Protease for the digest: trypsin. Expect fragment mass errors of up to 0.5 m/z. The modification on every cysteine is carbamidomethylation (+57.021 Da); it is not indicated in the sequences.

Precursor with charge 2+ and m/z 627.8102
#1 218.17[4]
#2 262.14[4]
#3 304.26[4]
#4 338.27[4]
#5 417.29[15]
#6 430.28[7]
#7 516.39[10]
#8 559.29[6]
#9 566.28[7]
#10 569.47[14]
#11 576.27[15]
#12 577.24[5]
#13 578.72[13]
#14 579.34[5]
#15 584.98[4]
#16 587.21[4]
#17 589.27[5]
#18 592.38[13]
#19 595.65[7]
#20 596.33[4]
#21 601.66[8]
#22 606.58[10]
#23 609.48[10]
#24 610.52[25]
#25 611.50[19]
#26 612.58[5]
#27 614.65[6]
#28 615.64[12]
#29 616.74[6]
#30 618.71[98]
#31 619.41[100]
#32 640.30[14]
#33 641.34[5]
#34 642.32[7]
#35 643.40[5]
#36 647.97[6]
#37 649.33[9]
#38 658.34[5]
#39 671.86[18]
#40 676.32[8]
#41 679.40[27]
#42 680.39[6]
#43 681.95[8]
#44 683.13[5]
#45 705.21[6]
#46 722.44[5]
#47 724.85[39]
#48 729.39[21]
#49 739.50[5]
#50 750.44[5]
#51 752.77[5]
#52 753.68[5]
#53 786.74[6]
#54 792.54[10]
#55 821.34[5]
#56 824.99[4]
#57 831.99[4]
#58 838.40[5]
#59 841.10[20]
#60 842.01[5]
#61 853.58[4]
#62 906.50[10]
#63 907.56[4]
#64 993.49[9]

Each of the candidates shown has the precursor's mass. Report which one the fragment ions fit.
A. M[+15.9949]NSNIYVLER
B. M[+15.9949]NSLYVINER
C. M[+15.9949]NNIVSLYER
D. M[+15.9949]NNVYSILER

Choose A, M[+15.9949]NSNIYVLER.

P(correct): 0.99
What each peak is:
m/z 262.14: b2
m/z 304.26: y2
m/z 417.29: y3
m/z 516.39: y4
m/z 559.29: b5-17
m/z 576.27: b5
m/z 577.24: b5 iso1
m/z 618.71: p-18^2
m/z 679.40: y5
m/z 680.39: y5 iso1
m/z 792.54: y6
m/z 821.34: b7-17
m/z 838.40: b7
m/z 906.50: y7
m/z 907.56: y7 iso1
m/z 993.49: y8